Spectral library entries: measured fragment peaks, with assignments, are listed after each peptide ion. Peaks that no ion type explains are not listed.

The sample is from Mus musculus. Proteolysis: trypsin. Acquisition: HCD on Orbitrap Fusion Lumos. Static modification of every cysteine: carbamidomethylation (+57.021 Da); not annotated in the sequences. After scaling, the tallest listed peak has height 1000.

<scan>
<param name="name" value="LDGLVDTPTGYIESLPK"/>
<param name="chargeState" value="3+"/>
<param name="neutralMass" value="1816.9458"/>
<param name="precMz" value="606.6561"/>
<MZ>129.102 136.075 147.112 201.123 229.118 244.166 286.140 316.151 385.209 444.283 498.292 552.803 573.327 686.411 714.371 831.452 906.499 1007.551 1086.587 1087.594 1104.609</MZ>
<rel>202 833 282 265 351 1000 821 169 277 232 163 386 522 652 208 221 449 292 218 276 249</rel>
<ann>"y1-H2O" "immonium Y" "y1" "a2" "b2" "y2" "b3" "int(VDT)" "int(DGLV)" "y4" "b5" "y10++" "y5" "y6" "b7" "y7-H2O" "y8" "y9" "y10-H2O" "y10-H2O isotope" "y10"</ann>
</scan>
Match probability: 0.99